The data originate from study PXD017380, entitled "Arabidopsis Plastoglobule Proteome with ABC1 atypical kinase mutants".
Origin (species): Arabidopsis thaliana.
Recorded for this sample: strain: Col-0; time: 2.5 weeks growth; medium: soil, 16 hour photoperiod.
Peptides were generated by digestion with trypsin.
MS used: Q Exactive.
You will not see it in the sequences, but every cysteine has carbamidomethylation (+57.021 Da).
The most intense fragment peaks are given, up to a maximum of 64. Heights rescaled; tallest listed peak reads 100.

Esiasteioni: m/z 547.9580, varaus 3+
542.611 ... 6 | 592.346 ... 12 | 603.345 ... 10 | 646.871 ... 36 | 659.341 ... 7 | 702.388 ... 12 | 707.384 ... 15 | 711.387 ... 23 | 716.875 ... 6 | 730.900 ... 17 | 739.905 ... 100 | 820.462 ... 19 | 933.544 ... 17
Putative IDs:
1. YGESGSKLIDMSVKK 99%
PTMs: none | Calculated monoisotopic mass: 1640.8444 Da | Precursor error: +4.8 ppm | Cleavages seen: 8 of 14 | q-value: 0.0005 | From protein: ATP synthase subunit delta, chloroplastic (ATPD, Q9SSS9) | Residues: 202-216 | Taxon: Arabidopsis thaliana | Order not fixed by the main ion series: G5-K7, M11-K15
Labelled peaks:
592.346  y5
603.345  y11++
646.871  y12++
702.388  y13-H2O++
707.384  y6
711.387  y13++
730.900  y14-H2O++
739.905  y14++
820.462  y7
933.544  y8